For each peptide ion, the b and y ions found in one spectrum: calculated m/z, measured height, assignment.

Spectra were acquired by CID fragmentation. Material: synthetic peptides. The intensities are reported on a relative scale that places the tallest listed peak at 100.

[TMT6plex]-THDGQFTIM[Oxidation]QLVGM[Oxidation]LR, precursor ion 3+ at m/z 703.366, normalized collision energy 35
288.2030 : 23 "y2"
292.1555 : 1 "b3^2+"
320.6662 : 2 "b4^2+"
331.2179 : 2 "b1"
384.6955 : 20 "b5^2+"
416.7391 : 2 "y7^2+"
435.2384 : 13 "y3"
458.2297 : 46 "b6^2+"
468.2768 : 8 "b2"
490.2568 : 24 "y8^2+"
492.2599 : 99 "y4"
508.7536 : 23 "b7^2+"
546.7988 : 12 "y9^2+"
565.2956 : 28 "b8^2+"
583.3038 : 10 "b3"
591.3283 : 91 "y5"
638.8133 : 61 "b9^2+"
640.3252 : 32 "b4"
670.8569 : 25 "y11^2+"
734.8862 : 8 "y12^2+"
759.3846 : 100 "b11^2+"
763.3969 : 4 "y13^2+"
768.3838 : 26 "b5"
808.9188 : 88 "b12^2+"
820.9104 : 2 "y14^2+"
832.4709 : 38 "y7"
837.4296 : 27 "b13^2+"
889.4398 : 4 "y15^2+"
910.9473 : 43 "b14^2+"
915.4522 : 24 "b6"
967.4893 : 26 "b15^2+"
979.5063 : 47 "y8"
1016.4999 : 12 "b7"
1092.5905 : 12 "y9"
1129.5840 : 19 "b8"
1193.6381 : 6 "y10"
1276.6194 : 3 "b9"
1340.7065 : 1 "y11"

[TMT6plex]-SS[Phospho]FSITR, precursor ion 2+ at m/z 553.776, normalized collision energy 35
175.1190 : 18 "y1"
276.1666 : 26 "y2"
317.2022 : 5 "b1"
389.2507 : 21 "y3"
476.2827 : 19 "y4"
484.2006 : 28 "b2"
623.3511 : 100 "y5"
631.2690 : 2 "b3"
718.3010 : 5 "b4"
790.3495 : 3 "y6"
831.3851 : 5 "b5"
932.4328 : 4 "b6"

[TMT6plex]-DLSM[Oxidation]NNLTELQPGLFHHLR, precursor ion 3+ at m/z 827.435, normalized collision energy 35
288.2030 : 2 "y2"
345.1971 : 4 "b1"
411.7403 : 1 "y6^2+"
425.2619 : 6 "y3"
440.2510 : 1 "y7^2+"
458.2812 : 5 "b2"
488.7774 : 24 "y8^2+"
545.3132 : 7 "b3"
552.8067 : 2 "y9^2+"
562.3209 : 9 "y4"
609.3488 : 3 "y10^2+"
673.8701 : 5 "y11^2+"
692.3486 : 6 "b4"
709.3893 : 10 "y5"
724.3939 : 4 "y12^2+"
780.9359 : 4 "y13^2+"
806.3916 : 100 "b5"
879.4948 : 6 "y7"
894.9788 : 2 "y15^2+"
920.4345 : 10 "b6"
976.5475 : 81 "y8"
1012.0125 : 1 "y17^2+"
1028.5222 : 5 "b16^2+"
1033.5186 : 14 "b7"
1068.5546 : 2 "y18^2+"
1097.0516 : 3 "b17^2+"
1104.6061 : 15 "y9"
1134.5663 : 5 "b8"
1153.5936 : 7 "b18^2+"
1217.6902 : 4 "y10"
1263.6089 : 6 "b9"
1346.7328 : 3 "y11"
1376.6929 : 4 "b10"
1447.7805 : 2 "y12"
1504.7515 : 7 "b11"

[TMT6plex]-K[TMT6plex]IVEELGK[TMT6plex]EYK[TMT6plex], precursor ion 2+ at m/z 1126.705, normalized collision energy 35
376.2757 : 13 "y1"
539.3391 : 47 "y2"
587.4281 : 84 "b1"
598.3762 : 4 "y6^2+"
662.8975 : 1 "y7^2+"
668.3817 : 19 "y3"
700.5121 : 42 "b2"
776.9530 : 2 "y9^2+"
793.0182 : 23 "b8^2+"
799.5806 : 47 "b3"
833.4950 : 9 "y10^2+"
857.5396 : 77 "b9^2+"
928.6232 : 79 "b4"
939.0712 : 47 "b10^2+"
1025.6395 : 24 "y4"
1057.6658 : 100 "b5"
1082.6610 : 89 "y5"
1170.7499 : 48 "b6"
1195.7451 : 77 "y6"
1227.7712 : 25 "b7"
1324.7877 : 65 "y7"
1453.8303 : 55 "y8"
1552.8987 : 63 "y9"
1585.0292 : 30 "b8"
1665.9828 : 60 "y10"
1714.0718 : 55 "b9"
1877.1351 : 22 "b10"

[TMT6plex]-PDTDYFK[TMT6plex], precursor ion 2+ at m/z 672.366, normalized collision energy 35
376.2757 : 13 "y1"
442.2499 : 100 "b2"
523.3442 : 8 "y2"
543.2976 : 3 "b3"
658.3245 : 41 "b4"
686.4075 : 55 "y3"
801.4344 : 6 "y4"
821.3879 : 4 "b5"
902.4821 : 93 "y5"
968.4563 : 5 "b6"
1017.5090 : 5 "y6"

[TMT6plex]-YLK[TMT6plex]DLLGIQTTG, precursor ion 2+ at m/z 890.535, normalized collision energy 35
393.2336 : 4 "b1"
406.1932 : 2 "y4"
506.3176 : 3 "b2"
602.8889 : 29 "b6^2+"
631.3997 : 52 "b7^2+"
687.9417 : 55 "b8^2+"
689.3828 : 11 "y7"
694.4215 : 1 "y11^2+"
751.9709 : 100 "b9^2+"
802.4669 : 50 "y8"
853.0187 : 23 "b11^2+"
863.5755 : 7 "b3"
978.6024 : 25 "b4"
1091.6865 : 8 "b5"
1204.7705 : 15 "b6"
1261.7920 : 6 "b7"
1274.7517 : 2 "y10"
1374.8761 : 14 "b8"
1387.8358 : 2 "y11"
1502.9347 : 2 "b9"

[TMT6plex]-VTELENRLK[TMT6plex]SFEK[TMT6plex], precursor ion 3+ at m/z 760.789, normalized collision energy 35
329.2386 : 19 "b1"
376.2757 : 41 "y1"
430.2863 : 7 "b2"
505.3183 : 13 "y2"
536.3034 : 9 "b7^2+"
548.8420 : 8 "y5^2+"
559.3289 : 26 "b3"
592.8455 : 5 "b8^2+"
605.3840 : 8 "y6^2+"
652.3867 : 21 "y3"
672.4130 : 13 "b4"
683.4346 : 11 "y7^2+"
739.4188 : 45 "y4"
740.4560 : 100 "y8^2+"
771.4744 : 11 "b9^2+"
801.4556 : 45 "b5"
804.9773 : 10 "y9^2+"
814.9904 : 8 "b10^2+"
861.5193 : 47 "y10^2+"
888.5247 : 31 "b11^2+"
915.4985 : 4 "b6"
926.0406 : 12 "y11^2+"
953.0460 : 24 "b12^2+"
976.5645 : 52 "y12^2+"
1071.5996 : 2 "b7"
1096.6766 : 4 "y5"
1184.6836 : 4 "b8"
1209.7607 : 5 "y6"
1365.8618 : 13 "y7"
1541.9415 : 1 "b9"

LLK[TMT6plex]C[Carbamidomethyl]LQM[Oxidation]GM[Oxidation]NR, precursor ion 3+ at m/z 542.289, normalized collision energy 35
175.1190 : 2 "y1"
227.1754 : 2 "b2"
292.7203 : 2 "b3^2+"
372.7356 : 5 "b4^2+"
384.6600 : 2 "y6^2+"
429.2776 : 10 "b5^2+"
441.2020 : 3 "y7^2+"
493.2188 : 15 "y4"
521.2173 : 100 "y8^2+"
566.8246 : 4 "b7^2+"
584.4333 : 7 "b3"
595.3354 : 2 "b8^2+"
640.2542 : 13 "y5"
668.8531 : 3 "b9^2+"
699.8463 : 15 "y9^2+"
725.8745 : 5 "b10^2+"
744.4639 : 4 "b4"
756.3883 : 1 "y10^2+"
768.3127 : 10 "y6"
857.5480 : 2 "b5"
881.3968 : 2 "y7"

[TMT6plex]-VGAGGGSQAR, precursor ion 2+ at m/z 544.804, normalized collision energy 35
175.1190 : 11 "y1"
246.1561 : 2 "y2"
288.1484 : 2 "y6^2+"
316.6592 : 2 "y7^2+"
329.2386 : 38 "b1"
374.2146 : 1 "y3"
386.2601 : 55 "b2"
457.2972 : 28 "b3"
461.2467 : 3 "y4"
514.3187 : 18 "b4"
518.2681 : 13 "y5"
571.3401 : 7 "b5"
575.2896 : 5 "y6"
628.3616 : 16 "b6"
632.3110 : 22 "y7"
703.3482 : 13 "y8"
715.3936 : 15 "b7"
760.3696 : 100 "y9"
843.4522 : 25 "b8"
914.4893 : 25 "b9"

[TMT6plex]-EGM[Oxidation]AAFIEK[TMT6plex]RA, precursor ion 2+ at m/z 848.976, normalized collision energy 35
603.4139 : 100 "y3"
669.8737 : 20 "y10^2+"
804.4526 : 40 "b10^2+"
1094.5389 : 40 "b8"

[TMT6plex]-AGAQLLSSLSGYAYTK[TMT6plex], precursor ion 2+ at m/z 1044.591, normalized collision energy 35
301.2073 : 3 "b1"
358.2288 : 8 "b2"
376.2757 : 32 "y1"
429.2659 : 14 "b3"
477.3234 : 25 "y2"
557.3245 : 68 "b4"
640.3867 : 44 "y3"
653.3480 : 3 "y10^2+"
670.4086 : 74 "b5"
709.8901 : 6 "y11^2+"
711.4238 : 51 "y4"
766.4321 : 3 "y12^2+"
783.4926 : 83 "b6"
830.4614 : 6 "y13^2+"
870.5247 : 46 "b7"
874.4872 : 18 "y5"
894.4907 : 1 "y15^2+"
931.5087 : 56 "y6"
957.5566 : 28 "b8"
1018.5406 : 100 "y7"
1070.6407 : 25 "b9"
1131.6248 : 33 "y8"
1157.6727 : 36 "b10"
1214.6942 : 17 "b11"
1218.6567 : 50 "y9"
1305.6888 : 100 "y10"
1377.7576 : 26 "b12"
1418.7728 : 51 "y11"
1448.7947 : 29 "b13"
1531.8569 : 21 "y12"
1611.8580 : 15 "b14"
1659.9155 : 10 "y13"
1712.9056 : 12 "b15"
1730.9526 : 7 "y14"
1787.9741 : 10 "y15"